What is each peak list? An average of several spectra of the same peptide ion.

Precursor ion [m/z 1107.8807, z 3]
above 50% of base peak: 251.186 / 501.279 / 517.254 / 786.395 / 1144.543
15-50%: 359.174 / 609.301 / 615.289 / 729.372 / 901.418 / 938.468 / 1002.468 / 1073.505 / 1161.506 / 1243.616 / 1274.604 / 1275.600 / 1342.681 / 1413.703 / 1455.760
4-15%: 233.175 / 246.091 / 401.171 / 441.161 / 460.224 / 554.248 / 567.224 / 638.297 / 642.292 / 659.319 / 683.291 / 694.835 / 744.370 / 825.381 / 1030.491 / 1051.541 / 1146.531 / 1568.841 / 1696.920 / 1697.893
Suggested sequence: ADYVKNM[+15.9949]ITGAAQMDGAILVVAATDGPMPQTR
Confidence in the match: uncertain
Alternative assignments: ADYVKNMITGAAQM[+15.9949]DGAILVVAATDGPMPQTR (uncertain)
Identified fragments for the leading candidate: y4 501.279, y6 729.372, y7 786.395, y8 901.418, y9 1002.468, y10 1073.505, y11 1144.543, y12 1243.616, y13 1342.681, y14 1455.760, y15 1568.841, y17 1696.920, y5-NH3 615.289

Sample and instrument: In terms of species, the sample is from Escherichia coli. Precursors were fragmented using HCD.